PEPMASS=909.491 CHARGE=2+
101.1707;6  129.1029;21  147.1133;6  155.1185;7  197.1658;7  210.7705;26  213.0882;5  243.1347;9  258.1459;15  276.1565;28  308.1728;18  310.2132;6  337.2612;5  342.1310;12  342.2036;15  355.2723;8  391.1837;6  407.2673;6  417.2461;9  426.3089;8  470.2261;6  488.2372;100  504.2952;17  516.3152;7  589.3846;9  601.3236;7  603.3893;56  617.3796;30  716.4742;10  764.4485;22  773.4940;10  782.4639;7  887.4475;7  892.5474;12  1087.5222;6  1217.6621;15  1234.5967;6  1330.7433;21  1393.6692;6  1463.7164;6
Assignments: {"y_1 +K": 147.1133, "y_2 +E": 276.1565, "y_3 +D": 391.1837, "y_4 +P": 488.2372, "y_5 +I": 601.3236, "y_9": 887.4475, "y_11 +AE": 1087.5222, "y_12 +F": 1234.5967, "y_15 +AGT": 1463.7164, "b_3 +KLI": 355.2723, "b_4 +A": 426.3089, "b_13": 1217.6621, "b_14 +I": 1330.7433, "y_1-H2O": 129.1029, "y_2-H2O": 258.1459, "y_4-H2O": 470.2261, "b_3-H2O": 337.2612, "internal PD": 213.0882, "internal PDE": 342.1310}
What it could be:
1) KLIAGTFAESGAAIPDEK | 0.99
Modifications: none | Elemental formula: C81H132N20O27 | Explained intensity: 49% | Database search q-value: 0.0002 | From protein: Rhythmically expressed gene 2 protein (Reg-2, Q94915) | Order taken from the database: K1-I3, G5-T6, A8-E9, S10-A13

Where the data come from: Organism(s): Drosophila melanogaster. Protein digestion was performed with trypsin. Precursors were fragmented using HCD.